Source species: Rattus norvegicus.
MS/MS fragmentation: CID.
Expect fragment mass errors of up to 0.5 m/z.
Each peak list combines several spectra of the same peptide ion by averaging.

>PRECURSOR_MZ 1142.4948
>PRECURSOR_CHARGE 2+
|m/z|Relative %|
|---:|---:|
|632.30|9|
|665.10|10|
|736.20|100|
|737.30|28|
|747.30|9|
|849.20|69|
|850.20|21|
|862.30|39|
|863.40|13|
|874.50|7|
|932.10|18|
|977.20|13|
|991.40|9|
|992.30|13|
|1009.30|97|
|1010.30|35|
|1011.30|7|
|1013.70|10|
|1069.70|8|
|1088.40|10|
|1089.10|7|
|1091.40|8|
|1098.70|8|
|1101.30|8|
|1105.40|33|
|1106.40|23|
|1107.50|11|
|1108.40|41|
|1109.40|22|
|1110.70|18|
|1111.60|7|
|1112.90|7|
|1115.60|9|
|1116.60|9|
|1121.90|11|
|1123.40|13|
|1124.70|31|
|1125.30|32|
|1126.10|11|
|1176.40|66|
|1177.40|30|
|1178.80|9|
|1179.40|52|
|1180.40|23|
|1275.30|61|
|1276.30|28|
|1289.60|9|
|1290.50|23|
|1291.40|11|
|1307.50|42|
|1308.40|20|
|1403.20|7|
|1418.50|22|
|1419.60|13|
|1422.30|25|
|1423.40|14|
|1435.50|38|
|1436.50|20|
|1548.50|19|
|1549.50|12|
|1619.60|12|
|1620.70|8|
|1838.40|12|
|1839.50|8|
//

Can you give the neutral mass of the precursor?
The value is 2282.975 Da, the product of (m/z − 1.00728) and 2.

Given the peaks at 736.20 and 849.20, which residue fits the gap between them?
Difference 113.00, in line with leucine or isoleucine (L/I) (residue mass 113.08).

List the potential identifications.
Q(pyro)FYDQALQQAVM(ox)DDDANNAK
Conf.: confident, 99%
Not ruled out: none

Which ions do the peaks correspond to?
{"632.30": "y6", "665.10": "b5", "736.20": "b6", "737.30": "b6 13C", "747.30": "y7", "849.20": "b7", "850.20": "b7 13C", "862.30": "y8", "863.40": "y8 13C", "874.50": "y16(2+)", "932.10": "y17(2+)", "977.20": "b8", "992.30": "y9-NH3", "1009.30": "y9", "1010.30": "y9 13C", "1088.40": "b9-NH3", "1091.40": "y10-NH3", "1105.40": "b9", "1106.40": "b9 13C", "1108.40": "y10", "1109.40": "y10 13C", "1176.40": "b10", "1177.40": "b10 13C", "1179.40": "y11", "1180.40": "y11 13C", "1290.50": "y12-NH3", "1291.40": "y12-NH3 13C", "1307.50": "y12", "1308.40": "y12 13C", "1418.50": "y13-NH3", "1419.60": "y13-NH3 13C", "1435.50": "y13", "1436.50": "y13 13C", "1548.50": "y14", "1549.50": "y14 13C", "1619.60": "y15", "1620.70": "y15 13C"}